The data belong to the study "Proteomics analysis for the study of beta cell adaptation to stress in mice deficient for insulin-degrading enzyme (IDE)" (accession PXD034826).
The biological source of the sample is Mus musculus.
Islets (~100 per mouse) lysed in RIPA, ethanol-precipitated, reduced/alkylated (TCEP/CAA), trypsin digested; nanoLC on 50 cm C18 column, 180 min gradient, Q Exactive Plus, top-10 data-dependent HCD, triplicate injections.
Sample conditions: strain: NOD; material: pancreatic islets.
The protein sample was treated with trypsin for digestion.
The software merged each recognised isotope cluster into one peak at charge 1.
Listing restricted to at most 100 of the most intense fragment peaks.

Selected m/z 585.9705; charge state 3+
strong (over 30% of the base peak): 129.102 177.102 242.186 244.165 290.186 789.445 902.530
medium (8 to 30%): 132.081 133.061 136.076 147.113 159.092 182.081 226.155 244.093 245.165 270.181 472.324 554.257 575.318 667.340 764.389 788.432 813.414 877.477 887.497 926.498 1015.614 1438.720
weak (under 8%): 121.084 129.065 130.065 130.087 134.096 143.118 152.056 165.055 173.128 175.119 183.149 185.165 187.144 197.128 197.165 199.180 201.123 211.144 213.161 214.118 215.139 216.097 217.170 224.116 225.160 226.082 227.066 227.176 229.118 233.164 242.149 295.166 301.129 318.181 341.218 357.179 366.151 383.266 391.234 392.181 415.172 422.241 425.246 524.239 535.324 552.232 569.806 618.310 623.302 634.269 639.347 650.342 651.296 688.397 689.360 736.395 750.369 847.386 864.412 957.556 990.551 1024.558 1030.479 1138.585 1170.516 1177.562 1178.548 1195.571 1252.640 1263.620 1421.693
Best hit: (cam)-FLWNNHVVNPSFPK
Probability: 70%
Competing matches: none
Fragment matches:
177.10,a1+
129.10,y1-H2O+
290.19,a2+
244.17,y2+
1438.72,y12+
147.11,y1+
575.32,y5+
226.16,y2-H2O+
887.50,y8+
159.09,Imm-W
788.43,y7+
391.23,y3+
318.18,b2+
1024.56,y9+
689.36,y6+
552.23,internal WNNH
130.09,y1-NH3+
1421.69,y12-NH3+
1252.64,y11+
366.15,internal NNH
569.81,y10++
415.17,internal WNN